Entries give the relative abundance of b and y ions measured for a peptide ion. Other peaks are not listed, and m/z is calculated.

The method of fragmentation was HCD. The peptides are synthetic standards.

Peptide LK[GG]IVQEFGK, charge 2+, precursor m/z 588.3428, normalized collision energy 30
	147.11 / 28 <y1>
	204.13 / 28 <y2>
	351.20 / 19 <y3>
	356.23 / 24 <b2>
	469.31 / 9 <b3>
	480.25 / 10 <y4>
	531.80 / 30 <y8^2+>
	608.30 / 18 <y5>
	707.37 / 48 <y6>
	820.46 / 100 <y7>
	825.48 / 6 <b6>
	972.55 / 5 <b7>
	1062.59 / 15 <y8>

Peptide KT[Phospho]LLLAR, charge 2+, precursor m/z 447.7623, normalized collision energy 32
	175.12 / 18 <y1>
	246.16 / 7 <y2>
	310.12 / 7 <b2>
	359.24 / 18 <y3>
	472.32 / 31 <y4>
	585.41 / 100 <y5>
	766.42 / 2 <y6>

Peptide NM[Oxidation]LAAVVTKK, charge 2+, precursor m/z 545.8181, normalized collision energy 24
	147.11 / 9 <y1>
	262.09 / 88 <b2>
	275.21 / 5 <y2>
	375.17 / 37 <b3>
	376.26 / 11 <y3>
	415.28 / 1 <y8^2+>
	446.21 / 13 <b4>
	475.32 / 13 <y4>
	488.80 / 19 <y9^2+>
	517.24 / 9 <b5>
	574.39 / 12 <y5>
	616.31 / 8 <b6>
	645.43 / 39 <y6>
	715.38 / 6 <b7>
	716.47 / 71 <y7>
	816.43 / 4 <b8>
	829.55 / 100 <y8>

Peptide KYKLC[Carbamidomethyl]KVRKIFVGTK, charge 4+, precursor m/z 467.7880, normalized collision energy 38
	147.11 / 100 <y1>
	248.16 / 17 <y2>
	292.17 / 17 <b2>
	305.18 / 38 <y3>
	404.25 / 21 <y4>
	524.34 / 8 <y9^2+>
	526.33 / 17 <y13^3+>
	538.82 / 4 <b8^2+>
	551.32 / 17 <y5>
	580.68 / 12 <y14^3+>
	588.38 / 12 <y10^2+>
	668.40 / 21 <y11^2+>
	724.94 / 46 <y12^2+>
	732.95 / 8 <b11^2+>
	788.99 / 8 <y13^2+>

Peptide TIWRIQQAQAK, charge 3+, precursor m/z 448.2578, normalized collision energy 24
	147.11 / 1 <y1>
	215.14 / 5 <b2>
	218.15 / 2 <y2>
	471.78 / 2 <y8^2+>
	564.82 / 100 <y9^2+>
	621.36 / 5 <y10^2+>

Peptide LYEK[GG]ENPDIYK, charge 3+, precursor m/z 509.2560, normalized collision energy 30
	147.11 / 19 <y1>
	277.15 / 23 <b2>
	310.18 / 33 <y2>
	318.17 / 63 <y5^2+>
	375.20 / 4 <y6^2+>
	389.19 / 2 <b5^2+>
	406.20 / 6 <b3>
	423.26 / 17 <y3>
	446.21 / 3 <b6^2+>
	538.29 / 19 <y4>
	560.79 / 8 <y8^2+>
	625.31 / 7 <y9^2+>
	635.34 / 100 <y5>
	648.34 / 5 <b4>
	706.84 / 14 <y10^2+>
	749.38 / 18 <y6>
	777.38 / 15 <b5>
	878.43 / 13 <y7>
	891.42 / 6 <b6>
	1103.50 / 4 <b8>
	1120.56 / 2 <y8>

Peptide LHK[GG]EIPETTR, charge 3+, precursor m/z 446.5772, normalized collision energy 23
	251.15 / 5 <b2>
	302.16 / 100 <y5^2+>
	311.67 / 4 <b4^2+>
	358.70 / 2 <y6^2+>
	368.21 / 33 <b5^2+>
	377.21 / 12 <y3>
	416.74 / 7 <b6^2+>
	481.26 / 4 <b7^2+>
	493.29 / 1 <b3>
	506.26 / 15 <y4>
	544.29 / 4 <y8^2+>
	603.31 / 92 <y5>
	622.33 / 15 <b4>
	716.39 / 1 <y6>
	735.41 / 37 <b5>
	845.44 / 1 <y7>

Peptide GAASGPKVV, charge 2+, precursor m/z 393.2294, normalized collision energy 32
	118.09 / 35 <y1>
	129.07 / 100 <b2>
	200.10 / 26 <b3>
	217.15 / 8 <y2>
	221.65 / 4 <y4^2+>
	250.17 / 2 <y5^2+>
	287.14 / 5 <b4>
	293.68 / 3 <y6^2+>
	344.16 / 3 <b5>
	345.25 / 8 <y3>
	442.30 / 30 <y4>
	499.32 / 33 <y5>
	569.30 / 10 <b7>
	586.36 / 54 <y6>
	657.39 / 31 <y7>
	668.37 / 15 <b8>

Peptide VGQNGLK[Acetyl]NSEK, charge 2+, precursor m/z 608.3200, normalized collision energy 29
	147.11 / 19 <y1>
	157.10 / 18 <b2>
	276.16 / 7 <y2>
	285.16 / 33 <b3>
	363.19 / 22 <y3>
	380.71 / 1 <y6^2+>
	399.20 / 11 <b4>
	409.22 / 1 <y7^2+>
	456.22 / 5 <b5>
	466.25 / 7 <y8^2+>
	477.23 / 44 <y4>
	530.28 / 19 <y9^2+>
	558.79 / 20 <y10^2+>
	569.30 / 6 <b6>
	647.34 / 67 <y5>
	739.41 / 2 <b7>
	760.42 / 24 <y6>
	817.44 / 78 <y7>
	853.45 / 1 <b8>
	931.48 / 100 <y8>
	1059.54 / 6 <y9>
	1069.53 / 4 <b10>
	1116.56 / 33 <y10>

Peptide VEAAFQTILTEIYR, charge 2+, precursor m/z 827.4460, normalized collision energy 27
	175.12 / 12 <y1>
	229.12 / 76 <b2>
	300.16 / 100 <b3>
	338.18 / 27 <y2>
	371.19 / 68 <b4>
	451.27 / 20 <y3>
	518.26 / 30 <b5>
	568.82 / 5 <y9^2+>
	580.31 / 28 <y4>
	642.35 / 10 <y10^2+>
	646.32 / 22 <b6>
	681.36 / 63 <y5>
	713.39 / 11 <y12^2+>
	747.37 / 12 <b7>
	777.91 / 3 <y13^2+>
	794.44 / 96 <y6>
	860.45 / 10 <b8>
	907.52 / 52 <y7>
	973.54 / 5 <b9>
	1008.57 / 93 <y8>
	1074.58 / 2 <b10>
	1136.63 / 83 <y9>
	1283.70 / 64 <y10>
	1316.71 / 1 <b12>
	1354.74 / 23 <y11>
	1425.77 / 23 <y12>
	1554.82 / 1 <y13>

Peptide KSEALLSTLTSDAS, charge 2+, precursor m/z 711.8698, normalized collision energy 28
	106.05 / 7 <y1>
	177.09 / 30 <y2>
	216.13 / 5 <b2>
	292.11 / 11 <y3>
	345.18 / 5 <b3>
	379.15 / 13 <y4>
	415.73 / 3 <b8^2+>
	416.21 / 12 <b4>
	472.28 / 9 <b9^2+>
	480.19 / 22 <y5>
	522.80 / 47 <b10^2+>
	529.30 / 53 <b5>
	593.28 / 7 <y6>
	623.83 / 19 <b12^2+>
	642.38 / 100 <b6>
	659.35 / 12 <b13^2+>
	694.33 / 8 <y7>
	729.41 / 27 <b7>
	781.36 / 7 <y8>
	830.46 / 42 <b8>
	894.44 / 5 <y9>
	943.55 / 76 <b9>
	1044.59 / 31 <b10>
	1131.63 / 7 <b11>
	1246.65 / 27 <b12>

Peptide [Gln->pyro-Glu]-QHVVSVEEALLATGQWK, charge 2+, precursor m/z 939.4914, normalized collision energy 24
	147.11 / 8 <y1>
	249.10 / 35 <b2>
	333.19 / 15 <y2>
	348.17 / 90 <b3>
	447.24 / 100 <b4>
	518.27 / 24 <y4>
	534.27 / 35 <b5>
	619.32 / 36 <y5>
	633.34 / 8 <b6>
	690.36 / 56 <y6>
	762.38 / 30 <b7>
	803.44 / 36 <y7>
	866.44 / 6 <b16^2+>
	891.42 / 27 <b8>
	916.53 / 34 <y8>
	962.46 / 44 <b9>
	987.56 / 26 <y9>
	1075.54 / 39 <b10>
	1116.60 / 28 <y10>
	1188.63 / 33 <b11>
	1245.65 / 76 <y11>
	1259.66 / 15 <b12>
	1344.72 / 30 <y12>
	1360.71 / 8 <b13>
	1431.75 / 86 <y13>
	1530.82 / 32 <y14>

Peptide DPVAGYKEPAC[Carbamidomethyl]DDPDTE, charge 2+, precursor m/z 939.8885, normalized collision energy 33
	148.06 / 16 <y1>
	213.09 / 100 <b2>
	249.11 / 47 <y2>
	312.16 / 70 <b3>
	364.14 / 6 <y3>
	383.19 / 33 <b4>
	440.21 / 23 <b5>
	461.19 / 83 <y4>
	576.21 / 9 <y5>
	603.28 / 20 <b6>
	731.37 / 11 <b7>
	860.41 / 49 <b8>
	1019.36 / 33 <y9>
	1028.50 / 7 <b10>
	1188.54 / 6 <b11>
	1276.50 / 9 <y11>
	1303.56 / 22 <b12>
	1418.59 / 33 <b13>
	1496.58 / 10 <y13>

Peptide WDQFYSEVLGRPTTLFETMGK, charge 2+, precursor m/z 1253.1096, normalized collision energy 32
	147.11 / 23 <y1>
	204.13 / 77 <y2>
	302.11 / 31 <b2>
	335.17 / 69 <y3>
	430.17 / 92 <b3>
	436.22 / 92 <y4>
	565.27 / 46 <y5>
	577.24 / 31 <b4>
	712.33 / 62 <y6>
	740.30 / 15 <b5>
	825.42 / 15 <y7>
	956.38 / 15 <b7>
	964.99 / 15 <y17^2+>
	1038.53 / 23 <y18^2+>
	1055.45 / 15 <b8>
	1102.56 / 77 <y19^2+>
	1124.57 / 54 <y10>
	1160.07 / 15 <y20^2+>
	1168.53 / 15 <b9>
	1337.69 / 100 <y12>
	1381.65 / 46 <b11>
	1450.77 / 62 <y13>
	1549.84 / 23 <y14>
	1678.88 / 23 <y15>
	1765.92 / 77 <y16>
	1793.89 / 15 <b15>
	1928.98 / 31 <y17>
	1940.95 / 15 <b16>